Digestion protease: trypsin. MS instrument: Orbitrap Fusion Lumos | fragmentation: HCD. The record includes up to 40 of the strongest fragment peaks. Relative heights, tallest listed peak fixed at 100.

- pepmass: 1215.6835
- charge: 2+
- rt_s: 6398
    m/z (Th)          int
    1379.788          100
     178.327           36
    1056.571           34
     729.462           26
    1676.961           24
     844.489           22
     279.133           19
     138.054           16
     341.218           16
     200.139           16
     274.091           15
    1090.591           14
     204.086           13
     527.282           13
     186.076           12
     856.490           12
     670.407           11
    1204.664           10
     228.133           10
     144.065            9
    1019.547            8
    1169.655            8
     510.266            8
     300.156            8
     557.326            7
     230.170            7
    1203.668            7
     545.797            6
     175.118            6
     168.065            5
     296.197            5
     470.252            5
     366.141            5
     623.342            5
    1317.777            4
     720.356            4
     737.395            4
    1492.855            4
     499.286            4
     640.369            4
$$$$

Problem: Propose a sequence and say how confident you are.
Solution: NLLGELNPSIPLLPDDILSQIR
Chance of being right: 0.99
Other contenders: none

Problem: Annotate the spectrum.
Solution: y12 (1379.788); y9 (1056.571); y6 (729.462); y15 (1676.961); y7 (844.489); b3 (341.218); a2 (200.139); b5 (527.282); b2 (228.133); y10 (1169.655); LGE internal (300.156); y1 (175.118); b6-NH3 (623.342); y13 (1492.855); a5 (499.286); b6 (640.369)

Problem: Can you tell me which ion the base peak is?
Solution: The m/z 1379.788 peak is y12, meaning the last 12 residues (PLLPDDILSQIR), charge 1+.

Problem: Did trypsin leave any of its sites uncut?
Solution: Missed cleavages: none.